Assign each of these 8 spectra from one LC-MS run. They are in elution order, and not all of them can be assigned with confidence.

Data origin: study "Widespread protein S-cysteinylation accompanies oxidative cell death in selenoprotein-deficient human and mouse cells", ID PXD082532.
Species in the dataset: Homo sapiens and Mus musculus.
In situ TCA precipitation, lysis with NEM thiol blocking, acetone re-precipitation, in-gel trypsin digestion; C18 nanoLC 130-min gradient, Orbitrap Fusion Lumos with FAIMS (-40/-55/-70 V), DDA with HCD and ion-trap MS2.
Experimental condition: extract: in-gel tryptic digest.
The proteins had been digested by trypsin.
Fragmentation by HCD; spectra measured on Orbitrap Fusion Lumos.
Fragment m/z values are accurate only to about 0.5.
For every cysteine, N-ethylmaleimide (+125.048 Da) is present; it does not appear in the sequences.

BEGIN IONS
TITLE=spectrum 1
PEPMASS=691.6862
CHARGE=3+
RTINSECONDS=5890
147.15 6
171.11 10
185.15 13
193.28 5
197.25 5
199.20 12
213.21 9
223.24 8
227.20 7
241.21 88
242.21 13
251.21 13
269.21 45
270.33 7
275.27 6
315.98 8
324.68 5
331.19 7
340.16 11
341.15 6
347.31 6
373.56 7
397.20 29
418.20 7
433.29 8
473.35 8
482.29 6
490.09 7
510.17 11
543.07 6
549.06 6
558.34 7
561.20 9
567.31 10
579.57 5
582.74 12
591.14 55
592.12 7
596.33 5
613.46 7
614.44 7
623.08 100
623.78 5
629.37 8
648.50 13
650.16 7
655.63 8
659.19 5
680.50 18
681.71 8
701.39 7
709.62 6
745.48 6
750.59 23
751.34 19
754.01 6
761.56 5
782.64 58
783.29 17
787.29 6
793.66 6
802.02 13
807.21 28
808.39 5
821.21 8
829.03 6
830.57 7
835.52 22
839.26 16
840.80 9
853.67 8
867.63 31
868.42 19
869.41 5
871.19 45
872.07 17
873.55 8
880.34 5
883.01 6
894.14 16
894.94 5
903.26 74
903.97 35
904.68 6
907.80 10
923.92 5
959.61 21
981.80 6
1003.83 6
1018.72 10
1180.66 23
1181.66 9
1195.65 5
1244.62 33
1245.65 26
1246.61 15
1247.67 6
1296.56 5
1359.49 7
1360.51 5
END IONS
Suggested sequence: [+42.0106]-ILAGLGFDPEM[+15.9949]QNRPTQK
Confidence: moderate
Ions assigned: {"y1": 147.15, "b4^2": 199.20, "a2": 241.21, "b2-H2O": 251.21, "b2": 269.21, "y2": 275.27, "b3": 340.16, "b4": 397.20, "y4": 473.35, "b5 or y8^2": 510.17, "b6": 567.31, "y10^2": 623.08, "y5": 629.37, "y11^2": 680.50, "y12^2": 754.01, "y13^2": 782.64, "y14^2": 839.26, "b15-H2O^2 or b15-NH3^2": 840.80, "y15^2": 867.63, "y7": 871.19, "y7+i": 872.07, "y16-H2O^2": 894.14, "y16^2": 903.26, "y17^2": 959.61, "y8": 1018.72, "y10": 1244.62, "y10+i": 1245.65, "y11": 1359.49, "y11+i": 1360.51}

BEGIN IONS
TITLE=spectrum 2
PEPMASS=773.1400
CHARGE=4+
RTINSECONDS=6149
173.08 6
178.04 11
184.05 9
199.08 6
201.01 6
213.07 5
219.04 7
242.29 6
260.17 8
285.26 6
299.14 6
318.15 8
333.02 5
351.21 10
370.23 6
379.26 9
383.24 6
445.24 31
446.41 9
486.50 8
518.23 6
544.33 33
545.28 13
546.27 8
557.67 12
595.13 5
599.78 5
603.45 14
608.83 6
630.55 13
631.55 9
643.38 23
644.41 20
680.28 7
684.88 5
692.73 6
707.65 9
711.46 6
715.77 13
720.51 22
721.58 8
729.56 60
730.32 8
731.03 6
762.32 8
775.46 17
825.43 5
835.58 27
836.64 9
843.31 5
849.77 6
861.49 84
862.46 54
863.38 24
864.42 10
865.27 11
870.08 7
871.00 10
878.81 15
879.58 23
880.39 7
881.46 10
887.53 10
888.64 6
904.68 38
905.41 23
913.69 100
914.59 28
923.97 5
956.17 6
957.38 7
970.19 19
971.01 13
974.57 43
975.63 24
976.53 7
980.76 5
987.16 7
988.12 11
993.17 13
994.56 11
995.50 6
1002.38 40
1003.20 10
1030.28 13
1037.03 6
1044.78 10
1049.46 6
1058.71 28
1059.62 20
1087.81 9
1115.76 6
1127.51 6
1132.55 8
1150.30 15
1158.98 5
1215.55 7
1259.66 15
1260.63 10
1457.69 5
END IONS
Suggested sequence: IQHSITAQDHQPTPDSCIISM[+15.9949]VVGQLK via the M+2 peak
Confidence: very high
Calculated mass: 3086.5165 Da | Order taken from the database: I1-H3, S4-T6, A7-D9, H10-Q11, P12-T13, P14-D15, I19-M21, G24-Q25, L26-K27
Ions assigned: {"y2": 260.17, "a3": 351.21, "y3-H2O": 370.23, "b3": 379.26, "y4": 445.24, "y4+i": 446.41, "y5": 544.33, "y5+i": 545.28, "b11^2": 630.55, "y6": 643.38, "b6": 680.28, "b13-H2O^2": 720.51, "b13^2": 729.56, "b15^2": 835.58, "b8-H2O": 861.49, "b8-H2O+i": 862.46, "b16^2": 878.81, "y17-H2O^2": 970.19, "b17^2": 993.17, "b9": 994.56, "b9+i": 995.50, "b18^2": 1049.46, "b11": 1259.66, "b11+i": 1260.63, "b13": 1457.69}

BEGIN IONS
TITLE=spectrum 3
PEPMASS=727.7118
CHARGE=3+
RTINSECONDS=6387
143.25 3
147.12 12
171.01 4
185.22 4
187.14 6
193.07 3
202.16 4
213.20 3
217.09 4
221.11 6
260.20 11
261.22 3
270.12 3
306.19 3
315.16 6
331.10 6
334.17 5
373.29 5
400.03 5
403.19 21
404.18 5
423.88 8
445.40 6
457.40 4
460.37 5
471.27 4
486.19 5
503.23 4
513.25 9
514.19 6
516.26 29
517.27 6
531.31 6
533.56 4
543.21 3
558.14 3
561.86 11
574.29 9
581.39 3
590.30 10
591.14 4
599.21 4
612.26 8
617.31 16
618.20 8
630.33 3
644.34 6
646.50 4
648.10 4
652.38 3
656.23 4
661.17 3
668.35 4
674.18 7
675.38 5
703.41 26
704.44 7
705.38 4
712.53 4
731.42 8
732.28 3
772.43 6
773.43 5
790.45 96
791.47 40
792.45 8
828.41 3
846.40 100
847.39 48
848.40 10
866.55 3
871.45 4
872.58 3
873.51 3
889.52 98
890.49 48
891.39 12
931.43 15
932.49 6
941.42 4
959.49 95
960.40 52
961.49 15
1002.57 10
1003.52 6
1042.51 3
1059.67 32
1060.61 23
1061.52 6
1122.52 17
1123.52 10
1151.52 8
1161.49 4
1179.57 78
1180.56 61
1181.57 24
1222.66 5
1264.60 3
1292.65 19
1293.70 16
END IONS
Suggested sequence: not identified

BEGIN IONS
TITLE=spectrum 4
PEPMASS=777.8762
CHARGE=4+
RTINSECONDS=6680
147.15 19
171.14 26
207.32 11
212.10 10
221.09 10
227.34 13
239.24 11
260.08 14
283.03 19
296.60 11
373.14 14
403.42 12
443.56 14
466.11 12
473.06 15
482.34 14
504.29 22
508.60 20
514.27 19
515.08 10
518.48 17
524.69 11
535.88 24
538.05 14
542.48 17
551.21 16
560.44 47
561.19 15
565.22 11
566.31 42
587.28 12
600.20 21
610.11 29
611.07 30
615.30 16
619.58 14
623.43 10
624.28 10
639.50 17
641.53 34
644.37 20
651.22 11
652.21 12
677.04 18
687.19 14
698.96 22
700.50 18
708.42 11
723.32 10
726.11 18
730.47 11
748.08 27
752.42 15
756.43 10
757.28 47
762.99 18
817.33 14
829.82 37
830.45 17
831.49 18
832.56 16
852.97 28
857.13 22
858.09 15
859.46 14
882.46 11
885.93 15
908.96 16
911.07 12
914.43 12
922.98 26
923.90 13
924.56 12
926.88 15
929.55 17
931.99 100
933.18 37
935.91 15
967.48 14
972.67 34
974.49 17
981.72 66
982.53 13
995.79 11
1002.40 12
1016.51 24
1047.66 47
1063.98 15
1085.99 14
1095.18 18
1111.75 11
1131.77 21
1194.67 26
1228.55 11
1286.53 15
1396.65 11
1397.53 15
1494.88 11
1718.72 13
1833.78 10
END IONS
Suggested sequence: [+42.0106]-KFISDKDASIVGFFDDSFSEAHSEFLK
Confidence: high
Calculated mass: 3107.4764 Da | Order taken from the database: F2-I10, G12-F13, S19-E20, A21-H22, S23-L26
Ions assigned: {"y1": 147.15, "b1": 171.14, "y2 or b4^2": 260.08, "y5": 623.43, "y11^2": 641.53, "y12^2": 698.96, "b13^2": 726.11, "y13^2": 756.43, "y14^2 or b22^3": 829.82, "y7": 831.49, "b15^2": 857.13, "b7-NH3": 859.46, "b16^2": 914.43, "b8-H2O": 929.55, "y16^2": 931.99, "y17-H2O^2": 972.67, "y17^2": 981.72, "b9-H2O": 1016.51, "y9": 1047.66, "y10": 1194.67, "y12": 1396.65}

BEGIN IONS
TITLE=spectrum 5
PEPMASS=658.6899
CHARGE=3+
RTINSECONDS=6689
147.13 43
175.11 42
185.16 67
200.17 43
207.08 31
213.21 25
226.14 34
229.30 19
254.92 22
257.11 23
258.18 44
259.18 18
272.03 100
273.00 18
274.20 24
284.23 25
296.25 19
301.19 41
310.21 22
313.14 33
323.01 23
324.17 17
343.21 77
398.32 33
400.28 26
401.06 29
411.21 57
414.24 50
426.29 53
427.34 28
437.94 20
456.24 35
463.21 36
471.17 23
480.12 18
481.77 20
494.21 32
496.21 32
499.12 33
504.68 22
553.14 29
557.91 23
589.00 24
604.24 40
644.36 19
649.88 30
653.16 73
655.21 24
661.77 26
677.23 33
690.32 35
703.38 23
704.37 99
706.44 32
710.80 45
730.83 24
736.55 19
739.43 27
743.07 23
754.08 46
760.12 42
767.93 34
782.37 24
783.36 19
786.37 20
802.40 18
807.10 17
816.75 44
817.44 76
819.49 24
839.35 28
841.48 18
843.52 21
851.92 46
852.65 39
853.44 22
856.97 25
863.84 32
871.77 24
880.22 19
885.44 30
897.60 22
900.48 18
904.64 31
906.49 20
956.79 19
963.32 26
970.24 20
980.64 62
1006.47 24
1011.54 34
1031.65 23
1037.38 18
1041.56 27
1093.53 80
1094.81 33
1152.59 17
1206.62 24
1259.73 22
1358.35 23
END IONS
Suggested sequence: [+42.0106]-DNALLAQLIQDKLDAYK
Confidence: high
Calculated mass: 1973.0470 Da | Order taken from the database: D1-N2, A6-Q7, Q10-L13, D14-A15
Ions assigned: {"y1": 147.13, "b2": 272.03, "y2": 310.21, "b3": 343.21, "b4": 456.24, "y4": 496.21, "y10^2": 604.24, "y12^2": 703.38, "y13^2": 760.12, "y14^2": 816.75, "y15^2": 851.92, "y8": 980.64, "y9": 1093.53, "y10": 1206.62}

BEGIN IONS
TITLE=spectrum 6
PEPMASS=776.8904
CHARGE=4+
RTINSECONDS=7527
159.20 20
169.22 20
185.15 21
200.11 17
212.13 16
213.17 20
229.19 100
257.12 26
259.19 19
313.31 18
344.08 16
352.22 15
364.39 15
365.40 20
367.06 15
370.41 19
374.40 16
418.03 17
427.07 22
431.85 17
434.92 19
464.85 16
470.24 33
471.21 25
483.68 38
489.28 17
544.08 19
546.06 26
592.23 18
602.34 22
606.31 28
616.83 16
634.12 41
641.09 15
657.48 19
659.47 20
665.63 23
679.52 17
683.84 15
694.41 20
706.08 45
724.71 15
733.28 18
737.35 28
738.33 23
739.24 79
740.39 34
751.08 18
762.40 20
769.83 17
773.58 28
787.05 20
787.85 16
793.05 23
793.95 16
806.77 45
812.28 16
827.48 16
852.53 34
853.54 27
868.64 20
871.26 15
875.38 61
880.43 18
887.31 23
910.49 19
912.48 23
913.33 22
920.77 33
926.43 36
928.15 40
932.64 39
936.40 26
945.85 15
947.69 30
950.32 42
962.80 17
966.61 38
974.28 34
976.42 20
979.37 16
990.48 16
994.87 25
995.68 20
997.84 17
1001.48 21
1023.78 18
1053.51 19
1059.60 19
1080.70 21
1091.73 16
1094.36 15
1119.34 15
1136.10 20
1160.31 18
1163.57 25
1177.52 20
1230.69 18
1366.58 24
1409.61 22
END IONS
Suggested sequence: [+42.0106]-TLLIVSHDQGFLDDVCTDIIHLDAQR
Confidence: high
Calculated mass: 3103.5285 Da | Order taken from the database: T1-L2, L3-F11, L12-V15, D18-I19, A24-R26
Ions assigned: {"a2": 229.19, "b2": 257.12, "b3-H2O": 352.22, "b3 or y6^2": 370.41, "y3": 374.40, "y8^2 or b4": 483.68, "y4": 489.28, "y5": 602.34, "y6": 739.24, "y6+i": 740.39, "y7": 852.53, "y15^2": 926.43, "y24^3": 950.32, "b16^2": 962.80, "y9": 1080.70, "b23^2 or b12": 1366.58, "y11": 1409.61}

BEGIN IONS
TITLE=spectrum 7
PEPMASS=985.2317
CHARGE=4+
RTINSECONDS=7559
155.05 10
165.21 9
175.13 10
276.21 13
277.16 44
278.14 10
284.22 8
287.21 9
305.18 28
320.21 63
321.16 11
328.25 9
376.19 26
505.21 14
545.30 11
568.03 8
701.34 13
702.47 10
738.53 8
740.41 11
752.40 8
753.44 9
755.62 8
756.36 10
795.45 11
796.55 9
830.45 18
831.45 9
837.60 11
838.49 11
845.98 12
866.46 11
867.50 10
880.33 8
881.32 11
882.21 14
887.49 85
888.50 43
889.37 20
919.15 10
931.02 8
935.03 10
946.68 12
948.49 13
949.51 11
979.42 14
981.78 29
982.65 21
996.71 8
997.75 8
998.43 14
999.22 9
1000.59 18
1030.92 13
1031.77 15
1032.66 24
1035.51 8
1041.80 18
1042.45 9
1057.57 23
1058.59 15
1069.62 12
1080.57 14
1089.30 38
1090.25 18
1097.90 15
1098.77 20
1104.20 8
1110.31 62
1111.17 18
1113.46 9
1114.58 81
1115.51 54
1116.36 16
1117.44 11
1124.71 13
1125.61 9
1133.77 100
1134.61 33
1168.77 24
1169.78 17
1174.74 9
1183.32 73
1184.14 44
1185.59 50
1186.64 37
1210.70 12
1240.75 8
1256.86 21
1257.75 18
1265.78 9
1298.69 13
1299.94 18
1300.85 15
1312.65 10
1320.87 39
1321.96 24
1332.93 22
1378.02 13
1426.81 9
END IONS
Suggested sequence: [+42.0106]-VYAEADSQESADHLAHEVSLAVFQLAGGIGERPQPGF
Confidence: low
Ions assigned: {"a2": 277.16, "b2-H2O": 287.21, "b2": 305.18, "y3": 320.21, "b3": 376.19, "b4": 505.21, "y5": 545.30, "y6": 701.34, "y7": 830.45, "y7+i": 831.45, "y8": 887.49, "y8+i": 888.50, "b17^2": 948.49, "b18^2": 998.43, "y9": 1000.59, "b19-H2O^2": 1032.66, "b9": 1035.51, "b19^2": 1041.80, "y10": 1057.57, "y10+i": 1058.59, "b20-H2O^2": 1089.30, "y11": 1114.58, "y11+i": 1115.51, "b21-H2O^2": 1124.71, "b21^2": 1133.77, "b22^2": 1183.32, "y12": 1185.59, "y12+i": 1186.64, "b23^2": 1256.86, "y13": 1298.69, "b24^2": 1320.87, "y14": 1426.81}

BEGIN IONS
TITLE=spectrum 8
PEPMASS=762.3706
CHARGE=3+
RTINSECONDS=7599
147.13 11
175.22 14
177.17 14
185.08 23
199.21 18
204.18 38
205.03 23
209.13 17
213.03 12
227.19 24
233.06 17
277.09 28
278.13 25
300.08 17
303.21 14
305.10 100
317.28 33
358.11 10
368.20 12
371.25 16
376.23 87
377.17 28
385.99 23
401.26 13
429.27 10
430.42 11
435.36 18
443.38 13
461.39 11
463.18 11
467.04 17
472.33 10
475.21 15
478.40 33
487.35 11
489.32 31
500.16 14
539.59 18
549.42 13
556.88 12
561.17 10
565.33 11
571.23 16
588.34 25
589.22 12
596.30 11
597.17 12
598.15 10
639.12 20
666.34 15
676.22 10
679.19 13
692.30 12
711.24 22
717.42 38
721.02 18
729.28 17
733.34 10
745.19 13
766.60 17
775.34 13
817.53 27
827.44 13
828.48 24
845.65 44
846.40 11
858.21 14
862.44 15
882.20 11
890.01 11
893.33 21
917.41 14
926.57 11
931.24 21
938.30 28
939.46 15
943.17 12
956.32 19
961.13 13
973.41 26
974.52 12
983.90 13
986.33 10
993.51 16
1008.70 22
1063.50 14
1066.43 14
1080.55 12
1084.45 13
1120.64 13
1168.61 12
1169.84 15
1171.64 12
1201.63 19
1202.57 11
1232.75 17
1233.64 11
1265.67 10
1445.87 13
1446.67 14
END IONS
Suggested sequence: [+42.0106]-DFAIFGFDEDLQQEGTLLGK
Confidence: moderate
Ions assigned: {"y1": 147.13, "y2": 204.18, "b2": 305.10, "y3": 317.28, "b3": 376.23, "b3+i": 377.17, "y4": 430.42, "b8^2": 478.40, "y9^2": 487.35, "b4": 489.32, "y6": 588.34, "y6+i": 589.22, "y12^2": 666.34, "y7": 717.42, "b12^2": 721.02, "y8-NH3": 828.48, "y8": 845.65, "b9": 1084.45, "y11": 1201.63, "y11+i": 1202.57}